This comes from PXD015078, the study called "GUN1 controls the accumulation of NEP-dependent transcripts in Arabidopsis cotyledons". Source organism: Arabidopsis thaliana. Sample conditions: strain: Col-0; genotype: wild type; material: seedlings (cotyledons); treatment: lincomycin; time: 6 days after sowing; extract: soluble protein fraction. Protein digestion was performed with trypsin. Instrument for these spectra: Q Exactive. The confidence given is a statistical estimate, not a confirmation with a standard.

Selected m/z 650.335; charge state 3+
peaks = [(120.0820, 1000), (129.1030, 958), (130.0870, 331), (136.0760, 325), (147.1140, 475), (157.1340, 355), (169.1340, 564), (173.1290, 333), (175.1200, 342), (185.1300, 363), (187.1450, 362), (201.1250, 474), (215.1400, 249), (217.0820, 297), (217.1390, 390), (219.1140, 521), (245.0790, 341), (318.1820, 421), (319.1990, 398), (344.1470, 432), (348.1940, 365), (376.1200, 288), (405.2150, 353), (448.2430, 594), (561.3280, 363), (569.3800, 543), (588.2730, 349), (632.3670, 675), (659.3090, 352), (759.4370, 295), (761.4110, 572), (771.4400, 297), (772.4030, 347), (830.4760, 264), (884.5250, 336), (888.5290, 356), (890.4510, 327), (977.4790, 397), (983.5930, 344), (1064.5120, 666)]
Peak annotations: 147.11: y1 +K, 319.20: y3 +TA, 448.24: y4 +E, 561.33: y5 +I, 632.37: y6 +A, 761.41: y7 +E, 890.45: y8 +E, 977.48: y9 +S, 1064.51: y10 +S, 588.27: b5, 772.40: b7 +IA, 129.10: y1-H2O, 130.09: y1-NH3, 201.13: y2-NH3, 217.14: a2, 344.15: int. DEV, 376.12: int. MDE
Top hit: IMDEVIAISSEEAIETAK, almost certain, 99%
Modified residues: none
Elemental formula: C83H141N19O32S
Share of listed intensity explained: 47%
Cleavages seen: 11 of 17
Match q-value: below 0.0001
Observed mass: 1947.983 Da
Residues whose order the peaks leave open: I1-V5, I6-A7, T16-A17